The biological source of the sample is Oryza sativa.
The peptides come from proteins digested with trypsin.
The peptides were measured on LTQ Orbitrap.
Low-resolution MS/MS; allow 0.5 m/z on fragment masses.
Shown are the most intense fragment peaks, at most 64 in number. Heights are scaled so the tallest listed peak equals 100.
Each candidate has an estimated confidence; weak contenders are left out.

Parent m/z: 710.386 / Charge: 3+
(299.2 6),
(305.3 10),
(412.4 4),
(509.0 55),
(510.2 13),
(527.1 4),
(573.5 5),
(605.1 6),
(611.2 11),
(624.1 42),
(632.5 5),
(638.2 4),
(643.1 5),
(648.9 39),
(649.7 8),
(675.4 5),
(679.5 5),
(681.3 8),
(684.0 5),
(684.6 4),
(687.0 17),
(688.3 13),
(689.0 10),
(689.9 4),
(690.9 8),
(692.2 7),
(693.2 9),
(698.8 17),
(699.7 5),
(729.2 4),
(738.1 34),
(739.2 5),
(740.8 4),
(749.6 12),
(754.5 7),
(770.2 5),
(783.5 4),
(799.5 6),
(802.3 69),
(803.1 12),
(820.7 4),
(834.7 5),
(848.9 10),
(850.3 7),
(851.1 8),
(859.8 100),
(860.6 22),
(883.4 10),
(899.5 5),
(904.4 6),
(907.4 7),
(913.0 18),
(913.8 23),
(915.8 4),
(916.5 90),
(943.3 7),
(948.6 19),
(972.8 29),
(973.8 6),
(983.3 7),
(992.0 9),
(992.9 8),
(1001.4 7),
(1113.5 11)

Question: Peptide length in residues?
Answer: Length: 19 residues.

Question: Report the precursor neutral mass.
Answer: The neutral mass is 2128.136 Da, from (m/z − 1.00728) × 3.

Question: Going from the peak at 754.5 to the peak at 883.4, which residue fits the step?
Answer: The gap amounts to 128.9; the matching residue is glutamate (E) at residue mass 129.0.

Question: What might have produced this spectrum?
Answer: ANLLDKVETEIRDVVEASK, 99%

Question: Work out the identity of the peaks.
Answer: {"y3 +ASK": 305.3, "y9^2+": 509.0, "y11^2+ +TE": 624.1, "y12^2+ +E": 688.3, "y13^2+ +V": 738.1, "y14^2+ +K": 802.3, "y15^2+ +D": 859.8, "y16^3+ +L": 611.2, "y17^2+ +L": 972.8, "y17^3+": 648.9, "y18^3+ +N": 687.0, "b3 +ANL": 299.2, "b4 +L": 412.4, "b5 +D": 527.1, "b7 +KV": 754.5, "b8 +E": 883.4, "b10 +TE": 1113.5, "b13^2+ +IRD": 749.6, "b15^2+ +VV": 848.9, "b16^2+ +E": 913.0, "b17^2+ +A": 948.6, "b18^2+ +S": 992.0}

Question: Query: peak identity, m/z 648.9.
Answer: The peak at m/z 648.9 is the ion y17^3+, which here means the last 17 residues (LLDKVETEIRDVVEASK), charge 3+.